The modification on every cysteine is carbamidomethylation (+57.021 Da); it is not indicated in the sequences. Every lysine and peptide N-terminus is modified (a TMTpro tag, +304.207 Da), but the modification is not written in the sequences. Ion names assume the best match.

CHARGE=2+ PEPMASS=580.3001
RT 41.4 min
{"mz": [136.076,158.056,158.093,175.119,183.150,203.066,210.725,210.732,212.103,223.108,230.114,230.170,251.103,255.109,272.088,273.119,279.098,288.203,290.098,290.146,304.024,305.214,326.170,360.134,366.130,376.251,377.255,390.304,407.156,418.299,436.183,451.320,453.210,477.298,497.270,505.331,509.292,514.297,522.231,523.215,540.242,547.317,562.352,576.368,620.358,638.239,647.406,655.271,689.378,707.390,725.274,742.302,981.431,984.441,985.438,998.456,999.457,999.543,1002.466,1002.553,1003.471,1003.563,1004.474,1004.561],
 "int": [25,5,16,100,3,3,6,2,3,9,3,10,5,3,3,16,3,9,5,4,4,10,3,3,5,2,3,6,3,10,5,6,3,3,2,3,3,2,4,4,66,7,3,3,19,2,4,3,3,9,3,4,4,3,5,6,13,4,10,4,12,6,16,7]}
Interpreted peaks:
- y1, 175.12
- y2, 290.15
- y3, 453.21
- y4, 540.24
- y5, 655.27
- y6, 742.30
- b1, 418.30
- b2, 505.33
- b3, 620.36
- b4, 707.39
- y1-NH3, 158.09
- y2-NH3, 273.12
- y3-NH3, 436.18
- y4-H2O, 522.23
- y4-NH3, 523.22
- y5-NH3, 638.24
- y6-NH3, 725.27
- b4-H2O, 689.38
- a1, 390.30
- internal-SD, 203.07
- internal-SY-CO, 223.11
- internal-SY, 251.10
- internal-SDS-H2O, 272.09
- internal-YD, 279.10
- internal-SDS, 290.10
- internal-DSY, 366.13
- immonium Y, 136.08
- intact tag, 305.21
Rank 1: LSDSYDR (prob. 99%)
Modified residues: only the fixed ones
Formula: C43[13C]7H79N11[15N]2O18
Calculated monoisotopic mass: 1158.5842 Da
Share of listed intensity explained: 65%
Residues whose order the peaks leave open: none

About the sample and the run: The sample is from Rattus norvegicus. The sample: strain: Wistar (RjHan:WI), male; material: liver; fraction: 1. Digest: trypsin. Acquisition: HCD on Q Exactive HF.